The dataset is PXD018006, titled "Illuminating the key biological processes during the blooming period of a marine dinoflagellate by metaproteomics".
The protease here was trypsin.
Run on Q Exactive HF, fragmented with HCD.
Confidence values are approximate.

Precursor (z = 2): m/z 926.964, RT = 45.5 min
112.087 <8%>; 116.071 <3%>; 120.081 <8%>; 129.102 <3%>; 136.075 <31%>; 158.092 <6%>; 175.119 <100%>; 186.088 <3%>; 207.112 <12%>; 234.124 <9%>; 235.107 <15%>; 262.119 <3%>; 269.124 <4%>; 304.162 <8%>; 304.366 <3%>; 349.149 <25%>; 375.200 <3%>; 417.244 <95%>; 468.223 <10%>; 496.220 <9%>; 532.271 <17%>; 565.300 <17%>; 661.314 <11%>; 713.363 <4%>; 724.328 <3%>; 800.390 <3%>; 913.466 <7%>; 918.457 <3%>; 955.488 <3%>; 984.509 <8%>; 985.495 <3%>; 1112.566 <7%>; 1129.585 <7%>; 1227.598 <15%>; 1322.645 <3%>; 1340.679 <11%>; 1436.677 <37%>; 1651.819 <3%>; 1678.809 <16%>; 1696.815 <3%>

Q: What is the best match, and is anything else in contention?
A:
#1 YANFLDQALREDLER | secure, 99%

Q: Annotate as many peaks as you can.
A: 175.119 (y(1)); 304.162 (y(2)); 417.244 (y(3)); 532.271 (y(4)); 661.314 (y(5)); 1129.585 (y(9)); 565.300 (y(9) 2+); 235.107 (b(2)); 349.149 (b(3)); 496.220 (b(4)); 724.328 (b(6)); 1436.677 (b(12)); 1678.809 (b(14)); 158.092 (y(1)-NH3); 800.390 (y(6)-NH3); 913.466 (y(7)-NH3); 984.509 (y(8)-NH3); 1112.566 (y(9)-NH3); 1227.598 (y(10)-NH3); 1340.679 (y(11)-NH3); 207.112 (a(2)); 468.223 (a(4)); 186.088 (AN internal); 234.124 (NF-CO internal); 262.119 (NF internal); 375.200 (NFL internal); 112.087 (imm(R-NH3)); 120.081 (imm(F)); 136.075 (imm(Y))

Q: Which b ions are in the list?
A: b2, b3, b4, b6, b12 and b14.

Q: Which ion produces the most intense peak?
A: The ion y(1) gives the peak at m/z 175.119; it corresponds to the last residue (R), charge 1+.

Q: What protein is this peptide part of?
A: 40S ribosomal protein S18 (PCOR1329_LOCUS49514, A0ABN9UL79, Prorocentrum cordatum), residues 119 to 133 (shared; other genes: 1).

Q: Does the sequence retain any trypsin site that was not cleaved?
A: Missed after R10; count 1.